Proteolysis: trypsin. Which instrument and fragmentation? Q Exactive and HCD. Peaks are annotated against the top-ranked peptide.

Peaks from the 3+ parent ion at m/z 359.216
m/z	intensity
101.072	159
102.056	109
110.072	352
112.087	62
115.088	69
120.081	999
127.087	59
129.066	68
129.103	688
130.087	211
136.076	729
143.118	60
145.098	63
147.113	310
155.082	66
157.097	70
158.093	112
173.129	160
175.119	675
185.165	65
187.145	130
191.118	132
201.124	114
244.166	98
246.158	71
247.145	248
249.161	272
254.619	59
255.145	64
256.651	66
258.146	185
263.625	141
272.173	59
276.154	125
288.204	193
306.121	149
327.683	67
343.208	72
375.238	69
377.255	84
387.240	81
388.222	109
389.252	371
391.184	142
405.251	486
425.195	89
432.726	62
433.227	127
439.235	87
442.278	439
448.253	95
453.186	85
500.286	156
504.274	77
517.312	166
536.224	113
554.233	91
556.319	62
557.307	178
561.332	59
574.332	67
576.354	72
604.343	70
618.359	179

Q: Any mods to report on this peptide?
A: No reportable modification.

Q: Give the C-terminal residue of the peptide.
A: R (arginine).

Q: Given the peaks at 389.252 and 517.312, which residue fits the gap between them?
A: A gap of 128.060 fits glutamine (Q), residue mass 128.059.

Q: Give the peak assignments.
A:
| m/z | ion |
|---|---|
| 175.119 | y1 +R |
| 288.204 | y2 +L |
| 389.252 | y3 +T |
| 517.312 | y4 +Q |
| 574.332 | y5 +G |
| 405.251 | b3 +KIY |
| 158.093 | y1-NH3 |
| 500.286 | y4-NH3 |
| 556.319 | y5-H2O |
| 557.307 | y5-NH3 |
| 327.683 | y6-NH3^2+ |
| 387.240 | b3-H2O |
| 388.222 | b3-NH3 |
| 377.255 | a3 |
| 101.072 | Imm-Q |
| 112.087 | Imm-R-NH3 |
| 136.076 | Imm-Y |

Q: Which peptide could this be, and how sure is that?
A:
1. KIYPGQTLR, very high, 99%

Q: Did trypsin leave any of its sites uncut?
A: Missed after K1; count 1.

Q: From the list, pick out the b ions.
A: b3.

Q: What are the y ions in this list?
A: y1, y2, y3, y4 and y5.

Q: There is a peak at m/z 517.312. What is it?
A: It is y4 at m/z 517.312: the last 4 residues (QTLR), charge 1+.